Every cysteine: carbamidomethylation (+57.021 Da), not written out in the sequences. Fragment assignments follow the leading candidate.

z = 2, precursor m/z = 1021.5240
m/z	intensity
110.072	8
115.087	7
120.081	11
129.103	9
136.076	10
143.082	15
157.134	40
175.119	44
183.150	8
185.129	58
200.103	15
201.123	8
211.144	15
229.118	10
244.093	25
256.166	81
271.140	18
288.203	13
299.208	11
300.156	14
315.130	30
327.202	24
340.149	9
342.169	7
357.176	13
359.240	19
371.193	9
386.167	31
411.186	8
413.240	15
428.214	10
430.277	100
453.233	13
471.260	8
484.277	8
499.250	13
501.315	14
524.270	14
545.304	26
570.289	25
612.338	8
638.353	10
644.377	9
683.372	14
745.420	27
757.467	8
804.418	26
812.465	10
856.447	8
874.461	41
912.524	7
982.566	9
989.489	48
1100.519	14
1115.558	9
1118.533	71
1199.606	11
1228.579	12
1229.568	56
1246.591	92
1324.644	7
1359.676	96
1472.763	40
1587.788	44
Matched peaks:
- y(1) +R, 175.119
- y(2) +L, 288.203
- y(3) +A, 359.240
- y(4) +A, 430.277
- y(5) +D, 545.304
- y(6) +V, 644.377
- y(7) +T, 745.420
- y(8) +E, 874.461
- y(9) +D, 989.489
- y(10) +E, 1118.533
- y(11) +Q, 1246.591
- y(12) +L, 1359.676
- y(13) +L, 1472.763
- y(14) +D, 1587.788
- b(2) +AI, 185.129
- b(3) +A, 256.166
- b(4) +A, 327.202
- b(6) +QD, 570.289
- b(7) +L, 683.372
- y(8)-18, 856.447
- y(10)-18, 1100.519
- y(11)-18, 1228.579
- y(11)-17, 1229.568
- a(2), 157.134
- a(4), 299.208
- AA-28 internal, 115.087
- AA internal, 143.082
- AQ internal, 200.103
- TV internal, 201.123
- DL internal, 229.118
- QD internal, 244.093
- AAQ internal, 271.140
- AQD internal, 315.130
- QDL internal, 357.176
- LQE internal, 371.193
- AAQD internal, 386.167
- AQDL internal, 428.214
- LLQE internal, 484.277
First choice: AIAAQDLLQEDETVDAALR
Chance of being right: 99%
Theoretical neutral mass: 2041.0328 Da
Precursor error: +0.3 ppm
Intensity explained: 81%
Bond coverage: 17 of 18
Source protein: AP complex subunit sigma (LOC113493427, A0A7E5VG45)
Organism: Trichoplusia ni
Stretches of unproven order: A1-I2

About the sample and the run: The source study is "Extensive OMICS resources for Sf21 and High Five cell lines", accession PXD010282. Organisms in this study: Spodoptera frugiperda and Trichoplusia ni. Sample details: strain: Sf21; material: cells; extract: tryptic peptides, high pH reversed-phase prefractionated; method: MaxQuant Andromeda peak list, HCD FTMS. Proteins were subjected to digestion with trypsin. Fragment peaks have been charge-reduced to 1+ wherever their charge could be determined.